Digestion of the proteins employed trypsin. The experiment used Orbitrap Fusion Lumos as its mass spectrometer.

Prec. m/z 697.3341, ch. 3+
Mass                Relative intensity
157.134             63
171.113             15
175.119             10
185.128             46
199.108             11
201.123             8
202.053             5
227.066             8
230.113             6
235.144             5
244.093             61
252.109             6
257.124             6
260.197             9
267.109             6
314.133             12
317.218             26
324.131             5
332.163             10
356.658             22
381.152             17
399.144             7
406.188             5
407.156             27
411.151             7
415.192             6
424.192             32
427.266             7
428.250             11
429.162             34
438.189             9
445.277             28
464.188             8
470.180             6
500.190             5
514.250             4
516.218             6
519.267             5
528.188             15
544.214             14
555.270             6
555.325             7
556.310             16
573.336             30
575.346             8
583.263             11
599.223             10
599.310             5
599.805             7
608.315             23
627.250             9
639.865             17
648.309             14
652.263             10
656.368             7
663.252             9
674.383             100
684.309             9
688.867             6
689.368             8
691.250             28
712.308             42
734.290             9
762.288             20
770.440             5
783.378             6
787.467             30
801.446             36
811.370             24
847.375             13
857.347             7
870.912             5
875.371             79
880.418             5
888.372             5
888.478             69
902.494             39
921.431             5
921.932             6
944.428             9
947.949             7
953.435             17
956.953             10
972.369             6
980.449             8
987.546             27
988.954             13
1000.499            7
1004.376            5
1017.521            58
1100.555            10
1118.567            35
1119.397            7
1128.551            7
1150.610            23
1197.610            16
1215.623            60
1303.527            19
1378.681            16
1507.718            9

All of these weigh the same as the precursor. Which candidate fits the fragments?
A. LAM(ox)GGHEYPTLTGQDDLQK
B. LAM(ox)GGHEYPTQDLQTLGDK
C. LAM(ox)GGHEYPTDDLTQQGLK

C.

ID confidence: 0.99
Fragment annotation: a2+ = 157.13, int. GL = 171.11, b2+ = 185.13, int. PT = 199.11, int. TQ = 230.11, int. GGH = 252.11, int. QQ = 257.12, y2+ = 260.20, int. HE = 267.11, int. PTD = 314.13, y3+ = 317.22, int. GHE = 324.13, b3+ = 332.16, b7++ = 356.66, int. GGHE = 381.15, int. M(ox)GGH = 399.14, int. TQQG = 415.19, y4-H2O+ = 427.27, y4-NH3+ = 428.25, int. PTDD = 429.16, b8++ = 438.19, y4+ = 445.28, b6-CH4SO+ = 519.27, a6+ = 555.27, y5-NH3+ = 556.31, y5+ = 573.34, b6+ = 583.26, y11-H2O++ = 599.31, y11-NH3++ = 599.81, y11++ = 608.32, b7-CH4SO+ = 648.31, b12++ = 652.26, y6-H2O+ = 656.37, y6+ = 674.38, a7+ = 684.31, b7+ = 712.31, y7-NH3+ = 770.44, y7+ = 787.47, b8-CH4SO+ = 811.37, a8+ = 847.38, y16-H2O++ = 870.91, b8+ = 875.37, y8+ = 902.49, y17-CH4SO++ = 921.43, y17-CH4SO++ isotope = 921.93, y17-H2O++ = 944.43, y17++ = 953.44, y18-CH4SO++ = 956.95, y18-NH3++ = 980.45, y18++ = 988.95, y9-NH3+ = 1000.50, y9+ = 1017.52, y10-H2O+ = 1100.56, y10+ = 1118.57, y11-H2O+ = 1197.61, y11+ = 1215.62, b12+ = 1303.53, y12+ = 1378.68, y13+ = 1507.72